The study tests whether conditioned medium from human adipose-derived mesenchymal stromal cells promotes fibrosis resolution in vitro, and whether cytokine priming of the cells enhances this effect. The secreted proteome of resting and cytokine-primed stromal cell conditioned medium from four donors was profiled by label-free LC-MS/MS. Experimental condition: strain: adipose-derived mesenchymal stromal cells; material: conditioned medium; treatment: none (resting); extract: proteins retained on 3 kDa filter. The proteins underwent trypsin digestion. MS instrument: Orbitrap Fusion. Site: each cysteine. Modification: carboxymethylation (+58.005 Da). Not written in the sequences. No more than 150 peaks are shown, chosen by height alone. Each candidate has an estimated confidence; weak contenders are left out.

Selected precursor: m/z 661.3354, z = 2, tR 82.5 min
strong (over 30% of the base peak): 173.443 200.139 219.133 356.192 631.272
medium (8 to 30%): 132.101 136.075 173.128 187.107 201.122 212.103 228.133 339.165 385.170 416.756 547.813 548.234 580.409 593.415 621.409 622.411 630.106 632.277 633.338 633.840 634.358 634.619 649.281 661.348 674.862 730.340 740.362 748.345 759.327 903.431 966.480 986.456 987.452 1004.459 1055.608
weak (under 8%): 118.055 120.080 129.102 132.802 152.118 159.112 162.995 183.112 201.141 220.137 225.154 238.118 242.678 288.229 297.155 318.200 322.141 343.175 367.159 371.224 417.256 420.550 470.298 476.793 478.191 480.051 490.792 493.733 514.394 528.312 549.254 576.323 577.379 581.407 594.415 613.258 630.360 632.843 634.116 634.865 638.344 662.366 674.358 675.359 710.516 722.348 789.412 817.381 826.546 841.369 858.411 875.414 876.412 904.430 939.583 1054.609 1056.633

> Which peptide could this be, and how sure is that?
NLQPASEYTVSL - very high

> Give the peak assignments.
132.101 y1; 219.133 y2; 318.200 y3; 966.480 y9; 228.133 b2; 356.192 b3; 740.362 b7; 903.431 b8; 1004.459 b9; 201.122 y2-H2O; 339.165 b3-NH3; 722.348 b7-H2O; 986.456 b9-H2O; 200.139 a2; 297.155 internal-QPA; 385.170 internal-PASE; 548.234 internal-PASEY; 649.281 internal-PASEYT; 136.075 imm. Y; 201.141 a2 isotope; 220.137 y2 isotope; 904.430 b8 isotope; 987.452 b9-H2O isotope